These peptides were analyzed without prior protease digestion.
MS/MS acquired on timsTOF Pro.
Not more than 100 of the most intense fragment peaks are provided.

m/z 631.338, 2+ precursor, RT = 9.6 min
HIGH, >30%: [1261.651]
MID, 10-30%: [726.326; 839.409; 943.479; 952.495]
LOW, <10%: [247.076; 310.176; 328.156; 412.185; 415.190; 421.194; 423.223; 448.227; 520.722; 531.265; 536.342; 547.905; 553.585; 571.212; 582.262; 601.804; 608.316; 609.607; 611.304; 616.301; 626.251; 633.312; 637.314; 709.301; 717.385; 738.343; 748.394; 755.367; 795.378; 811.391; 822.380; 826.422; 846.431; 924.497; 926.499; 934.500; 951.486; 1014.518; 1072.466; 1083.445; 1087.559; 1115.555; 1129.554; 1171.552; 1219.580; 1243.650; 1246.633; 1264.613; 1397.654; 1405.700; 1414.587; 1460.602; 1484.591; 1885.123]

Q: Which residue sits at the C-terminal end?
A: Lysine, K.

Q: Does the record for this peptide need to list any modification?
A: No, none.

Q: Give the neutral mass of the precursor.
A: The neutral mass is 1260.661 Da, from (m/z − 1.00728) × 2.

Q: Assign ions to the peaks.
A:
y2 +YK: 310.176
y4 +IL: 536.342
y7 +HYD: 951.486
b5: 611.304
b6 +D: 726.326
b7 +I: 839.409
b8 +L: 952.495
b9 +Y: 1115.555
y9-H2O: 1087.559
b6-NH3: 709.301
b7-NH3: 822.380
a8: 924.497

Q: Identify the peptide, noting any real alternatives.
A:
  RPGHYDILYK | near certain, 99%

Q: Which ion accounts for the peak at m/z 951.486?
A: The peak at m/z 951.486 is y7: the last 7 residues (HYDILYK), charge 1+.

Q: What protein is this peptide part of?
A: Ubiquitin thioesterase OTUB1 (Otub1, Q7TQI3), residues 262 to 271.

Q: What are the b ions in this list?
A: b5, b6, b7, b8 and b9.

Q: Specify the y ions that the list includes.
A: y2, y4 and y7.